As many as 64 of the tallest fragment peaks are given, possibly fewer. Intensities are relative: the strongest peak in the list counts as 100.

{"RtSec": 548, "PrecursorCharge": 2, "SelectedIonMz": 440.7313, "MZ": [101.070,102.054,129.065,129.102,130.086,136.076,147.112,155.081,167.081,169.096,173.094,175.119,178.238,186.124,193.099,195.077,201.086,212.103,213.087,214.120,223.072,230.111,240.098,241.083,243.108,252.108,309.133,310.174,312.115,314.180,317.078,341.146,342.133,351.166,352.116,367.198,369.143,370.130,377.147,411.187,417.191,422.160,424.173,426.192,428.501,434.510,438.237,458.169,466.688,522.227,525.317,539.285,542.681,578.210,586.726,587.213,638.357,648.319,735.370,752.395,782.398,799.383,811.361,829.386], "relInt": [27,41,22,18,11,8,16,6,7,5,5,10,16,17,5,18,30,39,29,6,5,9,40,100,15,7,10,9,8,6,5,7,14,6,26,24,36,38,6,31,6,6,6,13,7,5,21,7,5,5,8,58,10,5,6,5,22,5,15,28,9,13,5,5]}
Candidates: {"GANVTAGYK": "99%"}
Modifications: none; Chemical formula: C38H61N11O13; Calculated mass: 879.4450 Da; Precursor mass error: +3.4 ppm; Backbone bonds with an ion: 7 of 8; Source protein: Uncharacterized protein (I4F81_011733, A0ACC3CG36); Position in protein: 501-509; Neutral mass: 879.448 Da
What each peak is: {"a2": 101.070, "b2": 129.065, "y1-18": 129.102, "y1-17": 130.086, "imm Y": 136.076, "y1": 147.112, "internal TAG-18": 212.103, "internal TAG": 230.111, "b3": 243.108, "y2": 310.174, "y3": 367.198, "b5-17": 426.192, "y4": 438.237, "y5": 539.285, "y6": 638.357, "y7-17": 735.370, "y7": 752.395}

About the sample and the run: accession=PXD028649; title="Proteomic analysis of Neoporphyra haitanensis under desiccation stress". The biological source of the sample is Pyropia haitanensis. The sample: material: thalli; treatment: hydrated (control). Enzymatic digestion was performed using trypsin. Acquisition: HCD on Orbitrap Fusion Lumos.